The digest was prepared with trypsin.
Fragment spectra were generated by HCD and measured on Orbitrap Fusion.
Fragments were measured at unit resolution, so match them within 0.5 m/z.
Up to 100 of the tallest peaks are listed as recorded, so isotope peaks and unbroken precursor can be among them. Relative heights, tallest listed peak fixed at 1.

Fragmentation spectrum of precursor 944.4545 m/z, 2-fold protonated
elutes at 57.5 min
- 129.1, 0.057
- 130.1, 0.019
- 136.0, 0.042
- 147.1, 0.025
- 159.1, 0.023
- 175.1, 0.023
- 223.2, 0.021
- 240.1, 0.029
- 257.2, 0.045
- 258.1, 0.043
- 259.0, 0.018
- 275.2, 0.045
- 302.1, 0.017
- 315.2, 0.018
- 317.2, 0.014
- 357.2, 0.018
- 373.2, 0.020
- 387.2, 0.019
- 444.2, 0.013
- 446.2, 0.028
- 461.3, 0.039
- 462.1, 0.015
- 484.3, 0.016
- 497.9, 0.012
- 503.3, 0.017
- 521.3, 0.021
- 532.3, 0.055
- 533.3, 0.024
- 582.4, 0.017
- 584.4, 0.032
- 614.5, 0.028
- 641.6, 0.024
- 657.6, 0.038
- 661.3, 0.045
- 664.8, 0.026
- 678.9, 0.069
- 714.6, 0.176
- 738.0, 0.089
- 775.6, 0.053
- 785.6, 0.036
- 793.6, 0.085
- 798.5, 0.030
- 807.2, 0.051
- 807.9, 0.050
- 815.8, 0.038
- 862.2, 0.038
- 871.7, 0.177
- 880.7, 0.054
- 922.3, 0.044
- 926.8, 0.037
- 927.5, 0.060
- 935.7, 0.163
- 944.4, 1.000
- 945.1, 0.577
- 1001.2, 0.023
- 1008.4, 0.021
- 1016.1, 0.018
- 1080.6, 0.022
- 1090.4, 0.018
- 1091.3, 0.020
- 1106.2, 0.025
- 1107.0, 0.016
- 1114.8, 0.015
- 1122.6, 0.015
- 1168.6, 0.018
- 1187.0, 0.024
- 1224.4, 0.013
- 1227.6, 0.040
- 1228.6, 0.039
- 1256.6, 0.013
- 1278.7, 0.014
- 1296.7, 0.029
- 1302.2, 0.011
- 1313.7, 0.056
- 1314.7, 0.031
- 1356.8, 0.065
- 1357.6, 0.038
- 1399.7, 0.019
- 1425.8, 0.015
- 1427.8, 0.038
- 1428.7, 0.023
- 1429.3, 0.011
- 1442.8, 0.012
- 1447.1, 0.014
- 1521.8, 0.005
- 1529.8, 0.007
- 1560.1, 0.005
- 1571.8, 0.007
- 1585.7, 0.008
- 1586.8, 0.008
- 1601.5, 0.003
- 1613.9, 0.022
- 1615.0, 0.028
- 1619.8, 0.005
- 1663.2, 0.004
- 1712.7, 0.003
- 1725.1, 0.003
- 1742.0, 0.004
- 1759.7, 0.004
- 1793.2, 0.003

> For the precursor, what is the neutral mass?
Applying (m/z − 1.00728) × 2 yields 1886.894 Da.

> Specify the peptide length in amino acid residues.
15 residues long.

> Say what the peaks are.
147.1 is y1 +K | 275.2 is y2 +Q | 461.3 is y3 +W | 532.3 is y4 +A | 661.3 is y5 +E | 798.5 is y6 +H | 1313.7 is y10 | 657.6 is y10(2+) | 1442.8 is y11 +E | 1571.8 is y12 +E | 317.2 is b3 +TSQ | 446.2 is b4 +E | 927.5 is b8 | 1227.6 is b10 +YH | 614.5 is b10(2+) | 1356.8 is b11 +E | 678.9 is b11(2+) | 1427.8 is b12 +A | 714.6 is b12(2+) | 1613.9 is b13 +W | 871.7 is b14(2+) +Q | 129.1 is y1-18 | 257.2 is y2-18 | 444.2 is y3-17 | 1399.7 is a12 | 1585.7 is a13 | 935.7 is parent-18(2+) | 136.0 is Imm-Y | 159.1 is Imm-W | 462.1 is y3+i | 533.3 is y4+i | 1314.7 is y10+i | 1357.6 is b11+i | 1428.7 is b12+i

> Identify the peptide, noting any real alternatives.
TSQEEPVRYHEAWQK
Estimated confidence: near certain, 99%

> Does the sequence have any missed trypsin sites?
Cleavage was missed after R8, for a total of 1.

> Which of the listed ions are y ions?
y1, y2, y3, y4, y5, y6, y10, y11 and y12.

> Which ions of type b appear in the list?
b3, b4, b8, b10, b11, b12, b13 and b14.

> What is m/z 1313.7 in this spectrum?
m/z 1313.7 = y10; the last 10 residues (PVRYHEAWQK), charge 1+.